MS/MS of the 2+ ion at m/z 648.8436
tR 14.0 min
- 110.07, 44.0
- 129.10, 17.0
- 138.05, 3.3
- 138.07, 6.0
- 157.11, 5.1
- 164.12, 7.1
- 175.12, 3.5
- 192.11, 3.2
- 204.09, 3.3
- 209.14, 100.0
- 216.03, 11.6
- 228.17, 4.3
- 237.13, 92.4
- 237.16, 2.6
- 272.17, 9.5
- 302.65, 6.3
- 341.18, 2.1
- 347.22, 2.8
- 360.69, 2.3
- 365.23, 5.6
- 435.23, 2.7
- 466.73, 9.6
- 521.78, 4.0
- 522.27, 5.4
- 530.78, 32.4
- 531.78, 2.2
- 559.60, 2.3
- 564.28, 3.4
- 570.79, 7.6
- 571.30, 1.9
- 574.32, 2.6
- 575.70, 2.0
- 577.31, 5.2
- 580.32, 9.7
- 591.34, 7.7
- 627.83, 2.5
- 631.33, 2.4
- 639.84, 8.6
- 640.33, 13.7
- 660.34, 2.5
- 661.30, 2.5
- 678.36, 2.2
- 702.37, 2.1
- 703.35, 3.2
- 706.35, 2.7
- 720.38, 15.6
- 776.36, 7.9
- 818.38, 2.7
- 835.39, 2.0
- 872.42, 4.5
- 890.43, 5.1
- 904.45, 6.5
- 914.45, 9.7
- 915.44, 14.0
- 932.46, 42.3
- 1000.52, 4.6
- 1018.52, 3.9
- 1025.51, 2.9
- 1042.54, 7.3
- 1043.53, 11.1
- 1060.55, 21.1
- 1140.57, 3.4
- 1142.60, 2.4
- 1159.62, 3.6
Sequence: HVKPDEYRPR
Assignment confidence: secure, 99%
Other possibilities: n/a
Chemical formula: C57H89N19O16
Theoretical neutral mass: 1295.6735 Da
Matched intensity: 80%
Backbone bonds with an ion: 7 of 9
Stretches of unproven order: P4-D5, Y7-R8
Fragment assignments: 110.07 -> immonium H, 157.11 -> y1-18, 175.12 -> y1, 209.14 -> a2, 228.17 -> int VK, 237.13 -> b2, 272.17 -> y2, 341.18 -> int KPD, 347.22 -> b3-18, 360.69 -> y5^2, 365.23 -> b3, 466.73 -> y7^2, 521.78 -> y8-18^2, 522.27 -> y8-17^2, 530.78 -> y8^2, 577.31 -> b5, 580.32 -> y9^2, 591.34 -> y4, 639.84 -> p-18^2, 640.33 -> p-17^2, 661.30 -> int PDEYR, 678.36 -> a6, 702.37 -> y5-18, 703.35 -> y5-17, 706.35 -> b6, 720.38 -> y5, 818.38 -> y6-17, 914.45 -> y7-18, 915.44 -> y7-17, 932.46 -> y7, 1025.51 -> b8, 1042.54 -> y8-18, 1043.53 -> y8-17, 1060.55 -> y8, 1142.60 -> y9-17, 1159.62 -> y9

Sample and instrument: The sample analysed here came from Echinococcus multilocularis. Recorded for this sample: material: metacestode vesicle tissue; method: nanoLC C18, Q Exactive, data-dependent label-free. Enzyme used for proteolysis: trypsin. Fragment ions were generated by HCD.